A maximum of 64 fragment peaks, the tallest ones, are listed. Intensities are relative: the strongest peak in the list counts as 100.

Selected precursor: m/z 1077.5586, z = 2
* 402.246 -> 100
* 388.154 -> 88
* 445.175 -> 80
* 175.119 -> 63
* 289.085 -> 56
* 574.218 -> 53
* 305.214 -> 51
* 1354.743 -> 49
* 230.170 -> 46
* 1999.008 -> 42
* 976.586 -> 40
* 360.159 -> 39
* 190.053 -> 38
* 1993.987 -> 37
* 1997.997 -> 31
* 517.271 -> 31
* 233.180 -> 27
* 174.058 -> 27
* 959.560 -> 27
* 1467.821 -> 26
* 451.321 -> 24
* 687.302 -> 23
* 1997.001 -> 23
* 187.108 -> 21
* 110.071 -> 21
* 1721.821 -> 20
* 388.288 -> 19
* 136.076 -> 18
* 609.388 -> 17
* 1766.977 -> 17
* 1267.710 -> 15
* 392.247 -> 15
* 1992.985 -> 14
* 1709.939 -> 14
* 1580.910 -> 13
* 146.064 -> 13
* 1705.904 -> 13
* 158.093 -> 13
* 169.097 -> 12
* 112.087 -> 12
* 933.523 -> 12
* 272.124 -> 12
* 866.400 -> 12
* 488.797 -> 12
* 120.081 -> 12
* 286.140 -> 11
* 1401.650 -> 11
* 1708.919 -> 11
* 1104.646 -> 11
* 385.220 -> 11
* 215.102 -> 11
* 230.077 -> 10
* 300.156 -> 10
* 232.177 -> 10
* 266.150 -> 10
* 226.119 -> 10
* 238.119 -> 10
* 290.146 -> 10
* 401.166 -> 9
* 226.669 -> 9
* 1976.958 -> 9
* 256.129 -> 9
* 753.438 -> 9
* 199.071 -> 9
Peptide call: [+42.0106]-MDVGELLSYQPNRGTK[+304.2071] - 0.99
Mods: acetylation on the N-terminus and a TMTpro tag on K16
Formula: C87[13C]7H153N23[15N]2O30S
Calculated monoisotopic mass: 2153.1111 Da
Error: -3.9 ppm
Share of listed intensity explained: 53%
Bond coverage: 12 of 15
Protein match: Beta-catenin-like protein 1 (CTNNBL1, Q8WYA6)
Location: 1-16
Measured neutral mass: 2153.103 Da
Residues the ladder does not order: P11-R13, G14-T15
Peak labels: {"b3+": 388.154, "b4+": 445.175, "b2+": 289.085, "b5+": 574.218, "intact tag": 305.214, "y9+": 1354.743, "y6+": 976.586, "a3+": 360.159, "b1+": 174.058, "y6-NH3+": 959.560, "y10+": 1467.821, "y1+": 451.321, "b6+": 687.302, "int DV-CO": 187.108, "immonium Y": 136.076, "y3+": 609.388, "y13+": 1766.977, "y8+": 1267.710, "y12+": 1709.939, "y11+": 1580.910, "a1+": 146.064, "immonium R-NH3": 112.087, "y14++": 933.523, "int DVG": 272.124, "int VGE": 286.140, "y7+": 1104.646, "int DV": 215.102, "int GEL": 300.156, "int QP": 226.119, "int DVGE": 401.166}

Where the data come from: Sampled organism(s): Homo sapiens. Sample conditions: strain: LNCaP; material: nuclear lysate. The digesting enzyme was trypsin. Setup: Orbitrap Exploris 480, HCD.